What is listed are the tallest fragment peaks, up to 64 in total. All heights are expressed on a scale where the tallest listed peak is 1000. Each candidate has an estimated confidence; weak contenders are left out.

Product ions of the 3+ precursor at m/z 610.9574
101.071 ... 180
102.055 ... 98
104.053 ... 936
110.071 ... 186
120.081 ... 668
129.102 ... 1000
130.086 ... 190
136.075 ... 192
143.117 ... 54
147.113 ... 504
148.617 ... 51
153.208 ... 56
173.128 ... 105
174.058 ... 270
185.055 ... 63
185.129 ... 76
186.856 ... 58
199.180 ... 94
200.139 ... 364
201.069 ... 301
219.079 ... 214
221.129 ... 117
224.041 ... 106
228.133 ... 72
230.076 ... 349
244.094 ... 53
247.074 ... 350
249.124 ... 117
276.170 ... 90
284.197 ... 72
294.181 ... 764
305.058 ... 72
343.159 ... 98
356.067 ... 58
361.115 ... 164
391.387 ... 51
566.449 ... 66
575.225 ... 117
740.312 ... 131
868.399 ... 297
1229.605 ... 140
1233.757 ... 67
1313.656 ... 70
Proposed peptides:
#1 MDNIQTFIKESDDFK (0.99)
Modified residues: none
Precursor error: -0.1 ppm
Bond coverage: 7 of 14
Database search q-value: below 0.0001
Species: Bacillus subtilis
Stretches of unproven order: M1-D2, I4-Q5, T6-I8, E10-D13
Interpreted peaks:
147.11,y(1)
294.18,y(2)
740.31,y(6)
868.40,y(7)
1229.61,y(10)
247.07,b(2)
361.12,b(3)
129.10,y(1)-H2O
130.09,y(1)-NH3
276.17,y(2)-H2O
219.08,a(2)
200.14,int. NI-CO
221.13,int. TF-CO
228.13,int. NI
230.08,int. DN
249.12,int. TF
343.16,int. DNI
101.07,imm(Q)
102.06,imm(E)
104.05,imm(M)
120.08,imm(F)

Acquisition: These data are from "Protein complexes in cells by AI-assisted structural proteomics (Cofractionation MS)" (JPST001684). The sample material stems from Bacillus subtilis subsp. subtilis str. 168. Conditions of this sample: strain: 168. For digestion, trypsin was used. Data were collected on Q Exactive.